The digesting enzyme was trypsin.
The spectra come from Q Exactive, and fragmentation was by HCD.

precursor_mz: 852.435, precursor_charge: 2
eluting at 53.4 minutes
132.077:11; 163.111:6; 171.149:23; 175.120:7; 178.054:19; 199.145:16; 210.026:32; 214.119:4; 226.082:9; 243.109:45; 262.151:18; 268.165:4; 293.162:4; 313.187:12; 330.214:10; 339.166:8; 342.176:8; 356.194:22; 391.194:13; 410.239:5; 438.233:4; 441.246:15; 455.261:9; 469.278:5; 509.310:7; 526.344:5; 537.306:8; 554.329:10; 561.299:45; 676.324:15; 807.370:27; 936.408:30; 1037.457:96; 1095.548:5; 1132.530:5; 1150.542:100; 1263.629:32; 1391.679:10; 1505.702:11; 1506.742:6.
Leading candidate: VVNQLLTEMDGIESR
Estimated probability: 99%
Mods: none
Monoisotopic mass: 1702.8560 Da
Matched intensity: 80%
Bond coverage: 12 of 14
Measured neutral mass: 1702.855 Da
Stretches of unproven order: G11-I12
Labelled peaks: y10+ at 1150.542, y9+ at 1037.457, internal NQ at 243.109, y5+ at 561.299, y11+ at 1263.629, y8+ at 936.408, y7+ at 807.370, a2+ at 171.149, internal NQL at 356.194, y2+ at 262.151, b2+ at 199.145, b4+ at 441.246, y6+ at 676.324, y3+ at 391.194, b3+ at 313.187, b5+ at 554.329, y12+ at 1391.679, internal VNQL at 455.261, internal VNQ at 342.176, b5-NH3+ at 537.306, y1+ at 175.120, y10-H2O+ at 1132.530, internal NQLL at 469.278, internal VN at 214.119